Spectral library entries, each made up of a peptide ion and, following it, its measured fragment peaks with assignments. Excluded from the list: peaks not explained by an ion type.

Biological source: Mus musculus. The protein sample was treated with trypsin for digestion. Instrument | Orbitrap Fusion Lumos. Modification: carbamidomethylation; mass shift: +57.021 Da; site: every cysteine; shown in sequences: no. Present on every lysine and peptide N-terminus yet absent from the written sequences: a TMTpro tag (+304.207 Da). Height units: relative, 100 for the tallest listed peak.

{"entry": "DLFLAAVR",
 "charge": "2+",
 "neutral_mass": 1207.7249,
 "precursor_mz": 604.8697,
 "mz_array": [120.081,158.092,175.119,257.160,274.187,305.214,345.224,416.261,420.241,505.331,529.344,533.324,680.393,789.497,793.477,864.513,935.549,1208.730],
 "intensity_array": [42,15,69,12,6,45,8,10,22,6,5,19,49,100,23,17,10,98],
 "ann": ["F immonium","y1-NH3","y1","y2-NH3","y2","cleaved tag","y3","y4","b1","a2","y5","b2","b3","y7","b4","b5","b6","p"]}
Certainty: very strong, 99%

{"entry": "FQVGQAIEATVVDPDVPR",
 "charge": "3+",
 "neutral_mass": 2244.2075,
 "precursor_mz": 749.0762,
 "mz_array": [120.080,173.128,175.118,186.087,201.123,213.086,215.138,228.133,243.133,255.144,257.124,272.171,285.155,305.214,314.170,371.239,424.287,452.282,580.340,583.318,651.414,679.408,698.345,736.430,797.413,836.492,864.487,896.481,935.525,997.528,1048.607,1068.566,1179.594,1197.606],
 "intensity_array": [10,4,14,11,4,7,3,4,5,14,4,18,4,18,4,36,3,16,66,100,3,44,6,35,16,3,40,6,74,9,8,9,4,10],
 "ann": ["F immonium","int(TV-CO)","y1","int(GQ)","int(TV)","int(DP)","int(IE-CO)","int(QV)","int(IE)","y2-NH3","int(GQA)","y2","int(QVG)","cleaved tag","int(AIE)","y3","a1","b1","b2","y5","a3","b3","y6","b4","y7","a5","b5","y8","b6","y9","b7","y10","y11-H2O","y11"]}
Certainty: very strong, 99%

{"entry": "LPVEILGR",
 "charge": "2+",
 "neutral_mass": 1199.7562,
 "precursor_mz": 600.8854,
 "mz_array": [158.092,175.119,215.113,232.140,305.214,326.171,328.198,345.224,390.303,418.298,439.255,458.308,552.339,614.419,743.461,766.445,783.471,856.544],
 "intensity_array": [13,43,10,11,44,52,9,11,41,100,37,41,13,20,49,15,96,17],
 "ann": ["y1-NH3","y1","y2-NH3","y2","cleaved tag","int(PVE)","y3-NH3","y3","a1","b1","int(PVEI)","y4","int(PVEIL)","b3","b4","y7-NH3","y7","b5"]}
Certainty: very strong, 99%

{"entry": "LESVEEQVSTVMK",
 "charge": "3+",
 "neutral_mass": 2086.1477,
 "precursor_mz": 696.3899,
 "mz_array": [229.118,240.097,241.081,258.108,259.092,305.214,369.140,387.150,390.303,418.298,451.319,547.340,582.360,616.362,634.372,681.427,705.445,715.430,733.440,782.475,862.482,869.507,963.529,991.525,1119.583,1218.651],
 "intensity_array": [4,14,12,8,12,15,6,4,4,16,64,18,86,17,45,15,10,24,100,9,84,18,4,42,27,7],
 "ann": ["int(VE)","int(EQ-H2O)","int(EE-H2O)","int(EQ)","int(EE)","cleaved tag","int(EEQ-H2O)","int(EEQ)","a1","b1","y1","b2","y2","b3-H2O","b3","y3","a4","b4-H2O","b4","y4","b5","y5","a6","b6","b7","b8"]}
Certainty: very strong, 99%